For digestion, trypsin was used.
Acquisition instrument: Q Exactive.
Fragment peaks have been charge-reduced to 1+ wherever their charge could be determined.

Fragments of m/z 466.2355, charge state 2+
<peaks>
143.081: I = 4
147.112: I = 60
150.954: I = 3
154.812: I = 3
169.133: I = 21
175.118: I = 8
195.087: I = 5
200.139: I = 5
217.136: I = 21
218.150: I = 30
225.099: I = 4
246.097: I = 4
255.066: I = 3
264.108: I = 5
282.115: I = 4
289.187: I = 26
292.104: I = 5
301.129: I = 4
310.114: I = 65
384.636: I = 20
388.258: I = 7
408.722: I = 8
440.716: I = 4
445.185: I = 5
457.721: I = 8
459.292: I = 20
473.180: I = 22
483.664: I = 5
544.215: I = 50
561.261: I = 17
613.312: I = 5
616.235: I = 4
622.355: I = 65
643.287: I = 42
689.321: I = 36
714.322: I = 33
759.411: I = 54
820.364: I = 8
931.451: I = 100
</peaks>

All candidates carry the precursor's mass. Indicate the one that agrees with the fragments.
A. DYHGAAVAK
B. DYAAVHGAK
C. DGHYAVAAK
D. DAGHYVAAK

Option C. Match counts for b and y ions: 8 for A, 4 for B, 13 for C and 8 for D.

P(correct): 0.99
Identified fragments:
| m/z | ion |
|---|---|
| 310.114 | b3 |
| 622.355 | y6 |
| 147.112 | y1 |
| 759.411 | y7 |
| 544.215 | b5 |
| 643.287 | b6 |
| 714.322 | b7 |
| 218.150 | y2 |
| 289.187 | y3 |
| 473.180 | b4 |
| 459.292 | y5 |
| 457.721 | precursor-17^2+ |
| 408.722 | y8^2+ |
| 388.258 | y4 |
| 445.185 | a4 |
| 195.087 | int(GH) |
| 292.104 | b3-18 |
| 200.139 | y2-18 |
| 143.081 | int(AA) |
| 282.115 | a3 |
| 301.129 | int(HY) |